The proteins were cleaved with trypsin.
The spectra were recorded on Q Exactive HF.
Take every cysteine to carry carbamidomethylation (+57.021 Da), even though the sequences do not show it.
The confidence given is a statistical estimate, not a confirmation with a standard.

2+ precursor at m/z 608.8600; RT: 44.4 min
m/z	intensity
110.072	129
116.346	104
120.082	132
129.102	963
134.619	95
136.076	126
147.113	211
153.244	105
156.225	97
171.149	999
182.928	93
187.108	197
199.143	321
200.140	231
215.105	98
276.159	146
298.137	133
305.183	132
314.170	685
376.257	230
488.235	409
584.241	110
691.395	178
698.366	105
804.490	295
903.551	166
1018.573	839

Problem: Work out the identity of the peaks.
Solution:
- y(1) +K, 147.11
- y(3) +KT, 376.26
- y(6) +DSI, 691.40
- y(7) +L, 804.49
- y(8) +V, 903.55
- y(9) +D, 1018.57
- b(2) +VV, 199.14
- b(3) +D, 314.17
- y(1)-H2O, 129.10
- a(2), 171.15

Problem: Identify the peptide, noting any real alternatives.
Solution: VVDVLDSIKTK (prob. 99%)

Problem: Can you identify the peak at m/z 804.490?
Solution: m/z 804.490, ion y(7), the last 7 residues (LDSIKTK), charge 1+.

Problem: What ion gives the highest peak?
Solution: Identity of m/z 171.149: a(2) - the first 2 residues (VV), charge 1+, minus CO.